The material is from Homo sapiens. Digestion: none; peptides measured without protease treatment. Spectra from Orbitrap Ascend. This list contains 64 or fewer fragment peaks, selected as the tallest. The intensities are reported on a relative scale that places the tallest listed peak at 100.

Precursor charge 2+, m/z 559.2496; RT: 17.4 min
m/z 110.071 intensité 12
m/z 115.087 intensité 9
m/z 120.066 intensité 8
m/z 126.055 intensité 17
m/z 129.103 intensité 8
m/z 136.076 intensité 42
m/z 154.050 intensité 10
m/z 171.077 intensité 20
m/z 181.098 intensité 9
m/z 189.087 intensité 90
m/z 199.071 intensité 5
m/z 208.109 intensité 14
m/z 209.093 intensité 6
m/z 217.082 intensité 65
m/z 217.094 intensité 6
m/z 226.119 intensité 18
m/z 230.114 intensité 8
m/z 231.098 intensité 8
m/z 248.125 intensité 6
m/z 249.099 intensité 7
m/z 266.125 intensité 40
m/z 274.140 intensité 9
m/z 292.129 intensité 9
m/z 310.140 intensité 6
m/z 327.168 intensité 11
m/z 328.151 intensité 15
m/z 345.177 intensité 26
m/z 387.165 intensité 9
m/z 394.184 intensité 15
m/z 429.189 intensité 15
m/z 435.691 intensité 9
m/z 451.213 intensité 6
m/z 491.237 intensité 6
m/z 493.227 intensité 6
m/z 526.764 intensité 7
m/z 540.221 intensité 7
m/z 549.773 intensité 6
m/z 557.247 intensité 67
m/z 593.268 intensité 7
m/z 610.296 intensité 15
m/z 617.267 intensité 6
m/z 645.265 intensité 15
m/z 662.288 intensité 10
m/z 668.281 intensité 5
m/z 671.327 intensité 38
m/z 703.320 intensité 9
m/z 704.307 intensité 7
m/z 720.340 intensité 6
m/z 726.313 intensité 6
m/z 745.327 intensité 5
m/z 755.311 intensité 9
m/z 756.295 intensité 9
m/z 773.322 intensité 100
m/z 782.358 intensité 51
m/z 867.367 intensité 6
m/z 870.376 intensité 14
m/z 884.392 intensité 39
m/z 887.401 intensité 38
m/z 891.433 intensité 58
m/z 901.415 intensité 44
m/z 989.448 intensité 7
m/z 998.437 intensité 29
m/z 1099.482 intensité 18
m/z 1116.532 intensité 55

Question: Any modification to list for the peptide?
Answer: No modifications to list.

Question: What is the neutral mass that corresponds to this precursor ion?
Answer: The neutral mass is 1116.485 Da, from (m/z − 1.00728) × 2.

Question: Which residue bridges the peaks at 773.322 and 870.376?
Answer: The step is 97.054; proline (P) has residue mass 97.053 and matches it.

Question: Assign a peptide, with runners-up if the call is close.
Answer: {"SEYQHQPQT": "99%"}

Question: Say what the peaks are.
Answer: {"120.066": "y1", "248.125": "y2", "345.177": "y3", "610.296": "y5", "901.415": "y7", "451.213": "y7 2+", "217.082": "b2", "645.265": "b5", "773.322": "b6", "387.165": "b6 2+", "870.376": "b7", "435.691": "b7 2+", "998.437": "b8", "230.114": "y2-H2O", "231.098": "y2-NH3", "327.168": "y3-H2O", "328.151": "y3-NH3", "593.268": "y5-NH3", "720.340": "y6-H2O", "884.392": "y7-NH3", "199.071": "b2-H2O", "755.311": "b6-H2O", "756.295": "b6-NH3", "189.087": "a2", "617.267": "a5", "745.327": "a6", "226.119": "internal-QP", "266.125": "internal-QH", "292.129": "internal-YQ", "394.184": "internal-QHQ", "429.189": "internal-YQH", "491.237": "internal-QHQP", "557.247": "internal-YQHQ", "110.071": "imm H", "136.076": "imm Y"}

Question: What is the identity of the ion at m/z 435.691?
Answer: m/z 435.691 is identified as b7 2+, representing the first 7 residues (SEYQHQP), charge 2+.

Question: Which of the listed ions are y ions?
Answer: y1, y2, y3, y5 and y7.

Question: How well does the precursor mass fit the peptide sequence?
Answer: The deviation from the calculated m/z of 559.2491 is +0.9 ppm.

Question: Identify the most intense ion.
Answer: The ion at m/z 773.322 is b6, corresponding to the first 6 residues (SEYQHQ), charge 1+.